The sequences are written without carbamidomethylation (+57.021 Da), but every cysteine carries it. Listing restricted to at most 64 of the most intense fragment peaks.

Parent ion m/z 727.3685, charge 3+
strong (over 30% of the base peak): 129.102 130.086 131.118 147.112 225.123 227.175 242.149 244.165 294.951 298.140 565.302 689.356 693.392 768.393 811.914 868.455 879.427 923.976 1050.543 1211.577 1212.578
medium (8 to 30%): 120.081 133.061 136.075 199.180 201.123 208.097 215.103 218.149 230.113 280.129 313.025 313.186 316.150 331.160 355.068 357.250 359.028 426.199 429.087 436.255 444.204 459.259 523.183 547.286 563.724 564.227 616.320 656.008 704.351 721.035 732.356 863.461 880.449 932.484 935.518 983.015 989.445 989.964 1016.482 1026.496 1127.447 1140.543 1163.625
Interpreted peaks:
120.081	imm(F)
129.102	y1-H2O
130.086	y1-NH3
147.112	y1
201.123	y2-NH3
218.149	y2
331.160	int TTQ
436.255	y4
459.259	y8-H2O 2+
547.286	y5-H2O
565.302	y5
689.356	y18 3+
693.392	y6
704.351	y12 2+
768.393	y13 2+
811.914	y14 2+
868.455	y15 2+
923.976	y16-NH3 2+
932.484	y16 2+
935.518	y8
983.015	y17 2+
1050.543	y9
1163.625	y10
Candidate: (+43.01)-ATTQISKDELDELKEAFAK [90%]
Precursor error: -7.9 ppm; Protein: Plastin-3 (PLS3, P13797); Protein positions: 5-23; Order taken from the database: D8-E9, E12-L13, A16-F17

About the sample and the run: Sample: Homo sapiens. Fragmentation | HCD.